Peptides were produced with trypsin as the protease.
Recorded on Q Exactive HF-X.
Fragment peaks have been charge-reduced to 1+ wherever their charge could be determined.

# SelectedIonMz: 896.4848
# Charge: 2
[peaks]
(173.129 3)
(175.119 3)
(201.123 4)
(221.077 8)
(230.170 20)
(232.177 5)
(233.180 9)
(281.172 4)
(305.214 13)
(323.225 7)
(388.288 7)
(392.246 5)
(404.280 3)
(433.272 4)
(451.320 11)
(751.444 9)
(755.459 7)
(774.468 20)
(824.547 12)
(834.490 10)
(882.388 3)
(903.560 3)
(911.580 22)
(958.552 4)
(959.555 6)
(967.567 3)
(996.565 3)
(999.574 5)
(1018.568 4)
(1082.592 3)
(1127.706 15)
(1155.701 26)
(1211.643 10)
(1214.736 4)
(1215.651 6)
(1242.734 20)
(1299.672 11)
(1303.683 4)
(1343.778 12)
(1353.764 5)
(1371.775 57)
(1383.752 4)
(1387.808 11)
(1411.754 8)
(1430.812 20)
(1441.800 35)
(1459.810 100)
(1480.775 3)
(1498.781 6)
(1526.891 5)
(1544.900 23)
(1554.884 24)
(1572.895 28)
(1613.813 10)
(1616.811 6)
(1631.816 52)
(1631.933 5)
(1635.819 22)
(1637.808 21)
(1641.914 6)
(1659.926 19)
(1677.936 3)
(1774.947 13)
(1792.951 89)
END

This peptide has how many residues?
11 amino acid residues.

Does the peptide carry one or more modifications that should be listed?
Yes, it bears a TMTpro tag on the N-terminus and a TMTpro tag on K2.

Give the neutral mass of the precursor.
1790.955 Da, obtained as 2 × (m/z − 1.00728).

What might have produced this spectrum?
- [+304.2071]-SK[+304.2071]SPFSESLSD - 99%

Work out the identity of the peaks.
- y2, 221.077
- tag ion, 305.214
- b1, 392.246
- b2, 824.547
- b3, 911.580
- a5, 1127.706
- b5, 1155.701
- a6, 1214.736
- b6, 1242.734
- a7, 1343.778
- b7-H2O, 1353.764
- b7, 1371.775

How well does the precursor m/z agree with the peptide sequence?
The mass error is +0.2 ppm, as the calculated m/z is 896.4846.

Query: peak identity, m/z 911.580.
Assignment for m/z 911.580: b3, i.e. the first 3 residues (SKS), charge 1+.